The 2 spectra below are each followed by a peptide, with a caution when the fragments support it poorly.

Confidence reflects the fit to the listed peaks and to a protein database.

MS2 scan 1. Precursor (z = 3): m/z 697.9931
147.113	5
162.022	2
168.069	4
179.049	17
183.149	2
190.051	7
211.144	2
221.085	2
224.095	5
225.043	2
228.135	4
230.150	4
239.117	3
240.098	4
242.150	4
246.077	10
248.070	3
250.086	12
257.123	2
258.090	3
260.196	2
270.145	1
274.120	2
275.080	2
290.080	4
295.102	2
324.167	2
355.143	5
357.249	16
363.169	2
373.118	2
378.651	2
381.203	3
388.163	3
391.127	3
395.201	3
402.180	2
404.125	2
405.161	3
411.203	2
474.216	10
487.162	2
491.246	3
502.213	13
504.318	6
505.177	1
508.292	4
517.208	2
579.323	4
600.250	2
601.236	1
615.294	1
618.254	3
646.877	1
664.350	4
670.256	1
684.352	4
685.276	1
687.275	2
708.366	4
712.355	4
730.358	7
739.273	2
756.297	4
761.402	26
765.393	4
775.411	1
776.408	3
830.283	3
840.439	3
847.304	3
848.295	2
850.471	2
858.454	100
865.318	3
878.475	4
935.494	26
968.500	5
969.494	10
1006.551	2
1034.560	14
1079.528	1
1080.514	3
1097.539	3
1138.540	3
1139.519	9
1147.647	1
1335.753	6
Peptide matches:
#1 LNC[Carbamidomethyl]ETSC[Carbamidomethyl]LQQPPC[Carbamidomethyl]FPLK, probability 0.99
Peak labels: 147.113 is y1; 260.196 is y2; 357.249 is y3; 504.318 is y4; 664.350 is y5; 761.402 is y6; 381.203 is y6^2; 858.454 is y7; 228.135 is b2; 388.163 is b3; 517.208 is b4; 618.254 is b5; 865.318 is b7; 324.167 is y5-NH3^2; 969.494 is y8-NH3; 1097.539 is y9-NH3; 600.250 is b5-H2O; 687.275 is b6-H2O; 847.304 is b7-H2O; 848.295 is b7-NH3; 183.149 is internal-PL-CO; 211.144 is internal-PL; 242.150 is internal-LQ; 248.070 is internal-SC[Carbamidomethyl]; 257.123 is internal-QQ; 258.090 is internal-PC[Carbamidomethyl]; 274.120 is internal-C[Carbamidomethyl]L; 275.080 is internal-NC[Carbamidomethyl]; 290.080 is internal-C[Carbamidomethyl]E; 355.143 is internal-PPC[Carbamidomethyl]; 373.118 is internal-C[Carbamidomethyl]ET-H2O; 391.127 is internal-C[Carbamidomethyl]ET; 402.180 is internal-C[Carbamidomethyl]LQ; 404.125 is internal-NC[Carbamidomethyl]E; 405.161 is internal-PC[Carbamidomethyl]F; 502.213 is internal-PPC[Carbamidomethyl]F; 615.294 is internal-PC[Carbamidomethyl]FPL

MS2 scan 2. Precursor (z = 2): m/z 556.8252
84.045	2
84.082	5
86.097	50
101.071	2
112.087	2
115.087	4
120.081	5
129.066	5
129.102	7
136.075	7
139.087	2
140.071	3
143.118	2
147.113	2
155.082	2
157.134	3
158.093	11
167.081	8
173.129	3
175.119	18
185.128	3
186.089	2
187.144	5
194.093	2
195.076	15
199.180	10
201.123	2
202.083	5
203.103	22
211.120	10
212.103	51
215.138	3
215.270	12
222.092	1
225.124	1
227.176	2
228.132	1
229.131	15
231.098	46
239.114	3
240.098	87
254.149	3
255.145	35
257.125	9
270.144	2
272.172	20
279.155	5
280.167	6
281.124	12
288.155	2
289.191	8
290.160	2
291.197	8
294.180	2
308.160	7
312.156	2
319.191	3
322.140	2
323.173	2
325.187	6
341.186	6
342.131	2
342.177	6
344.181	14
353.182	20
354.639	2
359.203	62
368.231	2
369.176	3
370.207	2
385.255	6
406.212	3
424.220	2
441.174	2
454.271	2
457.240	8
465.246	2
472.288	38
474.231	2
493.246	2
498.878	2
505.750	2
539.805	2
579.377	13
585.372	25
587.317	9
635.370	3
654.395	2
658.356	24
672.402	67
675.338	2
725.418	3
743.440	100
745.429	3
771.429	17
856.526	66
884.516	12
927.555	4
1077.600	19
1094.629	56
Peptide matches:
#1 [Carbamidomethyl]-QALASISLPR, probability 0.70
Peak labels: 175.119 is y1; 272.172 is y2; 385.255 is y3; 472.288 is y4; 585.372 is y5; 672.402 is y6; 743.440 is y7; 856.526 is y8; 927.555 is y9; 186.089 is b1; 257.125 is b2; 370.207 is b3; 255.145 is y2-NH3; 368.231 is y3-NH3; 654.395 is y6-H2O; 239.114 is b2-H2O; 240.098 is b2-NH3; 353.182 is b3-NH3; 424.220 is b4-NH3; 158.093 is a1; 229.131 is a2; 157.134 is internal-AL-CO; 173.129 is internal-SI-CO; 185.128 is internal-AL; 201.123 is internal-SI; 270.144 is internal-SIS-H2O; 288.155 is internal-SIS; 84.045 is Q-NH3 immonium; 86.097 is L/I immonium; 101.071 is Q immonium; 112.087 is R-NH3 immonium

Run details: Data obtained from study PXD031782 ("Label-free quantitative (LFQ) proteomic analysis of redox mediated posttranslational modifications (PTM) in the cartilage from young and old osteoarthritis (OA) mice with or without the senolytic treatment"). Source species: Mus musculus. Cartilage digested with hyaluronidase and collagenase, sequential 1 M NaCl then guanidine HCl extraction, SDS-PAGE and trypsin digestion; label-free LC-MS/MS on Q Exactive HF with open search for oxidative PTMs. Conditions of this sample: strain: C57BL/6; material: knee joint cartilage; health: osteoarthritis (anterior cruciate ligament transection). The peptides result from digestion with trypsin. Spectrometer: Q Exactive HF.